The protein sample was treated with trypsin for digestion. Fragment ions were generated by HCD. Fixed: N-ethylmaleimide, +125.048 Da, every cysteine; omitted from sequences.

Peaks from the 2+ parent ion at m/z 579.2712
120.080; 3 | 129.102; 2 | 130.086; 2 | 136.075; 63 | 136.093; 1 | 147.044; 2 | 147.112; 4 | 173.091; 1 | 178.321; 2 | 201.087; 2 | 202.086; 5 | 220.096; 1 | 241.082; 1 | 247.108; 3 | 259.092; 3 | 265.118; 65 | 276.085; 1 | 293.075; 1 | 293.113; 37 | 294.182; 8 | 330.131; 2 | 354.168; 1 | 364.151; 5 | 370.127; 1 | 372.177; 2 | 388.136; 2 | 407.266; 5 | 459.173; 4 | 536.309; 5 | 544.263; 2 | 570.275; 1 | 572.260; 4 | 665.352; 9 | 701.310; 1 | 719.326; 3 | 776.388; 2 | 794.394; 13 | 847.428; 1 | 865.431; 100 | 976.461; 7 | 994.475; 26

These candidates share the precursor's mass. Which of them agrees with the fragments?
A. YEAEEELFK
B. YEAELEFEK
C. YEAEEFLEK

Option A.

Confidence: 99%
Identified fragments:
865.431	y7
265.118	a2
136.075	imm(Y)
293.113	b2
994.475	y8
794.394	y6
665.352	y5
294.182	y2
976.461	y8-H2O
407.266	y3
536.309	y4
364.151	b3
147.112	y1
459.173	internal EAEE
259.092	internal EE
120.080	imm(F)
201.087	internal EA
388.136	internal EEE
372.177	internal EEL
130.086	y1-NH3
129.102	y1-H2O
776.388	y6-H2O
330.131	internal EAE
241.082	internal EE-H2O
847.428	y7-H2O
354.168	internal EEL-H2O
173.091	internal EA-CO
370.127	internal EEE-H2O